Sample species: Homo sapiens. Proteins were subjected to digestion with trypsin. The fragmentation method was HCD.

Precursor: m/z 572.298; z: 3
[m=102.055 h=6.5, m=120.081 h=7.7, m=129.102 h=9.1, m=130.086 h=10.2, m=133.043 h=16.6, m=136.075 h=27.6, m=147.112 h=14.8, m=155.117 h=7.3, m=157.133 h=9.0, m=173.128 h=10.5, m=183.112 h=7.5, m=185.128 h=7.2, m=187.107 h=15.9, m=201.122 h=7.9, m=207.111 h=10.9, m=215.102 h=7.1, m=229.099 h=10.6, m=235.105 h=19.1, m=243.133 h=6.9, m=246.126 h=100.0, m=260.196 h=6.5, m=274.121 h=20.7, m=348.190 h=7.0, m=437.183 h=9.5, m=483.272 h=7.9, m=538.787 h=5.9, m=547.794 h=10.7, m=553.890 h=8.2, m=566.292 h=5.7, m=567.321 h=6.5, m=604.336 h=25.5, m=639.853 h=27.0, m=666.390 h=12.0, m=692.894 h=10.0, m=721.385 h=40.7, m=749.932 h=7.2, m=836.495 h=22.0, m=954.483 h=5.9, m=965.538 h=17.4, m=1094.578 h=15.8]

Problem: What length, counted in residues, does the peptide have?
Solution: Residues: 14.

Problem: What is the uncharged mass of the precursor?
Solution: The calculation (m/z − 1.00728) × 3 returns 1713.872 Da.

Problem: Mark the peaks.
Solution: 147.112: y1, 567.321: y4, 666.390: y5, 836.495: y7, 965.538: y8, 483.272: y8^2, 1094.578: y9, 547.794: y9^2, 604.336: y10^2, 639.853: y11^2, 721.385: y12^2, 274.121: b2, 437.183: b3, 129.102: y1-H2O, 130.086: y1-NH3, 538.787: y9-H2O^2, 133.043: a1, 246.126: a2, 566.292: p-H2O^3, 157.133: internal AL-CO, 185.128: internal AL, 207.111: internal YA-CO, 235.105: internal YA, 243.133: internal LE, 348.190: internal LYA, 102.055: immonium E, 136.075: immonium Y

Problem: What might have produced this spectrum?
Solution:
1) C[+57.0215]LYALEEGIVRYTK (0.99)

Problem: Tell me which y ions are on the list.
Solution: y1, y4, y5, y7, y8, y9, y10, y11 and y12.

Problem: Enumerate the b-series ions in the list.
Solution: b2 and b3.

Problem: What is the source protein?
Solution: Large ribosomal subunit protein bL27m (MRPL27, Q9P0M9), residues 88 to 101.

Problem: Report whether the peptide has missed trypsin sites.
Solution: The number of missed sites is 1: after R11.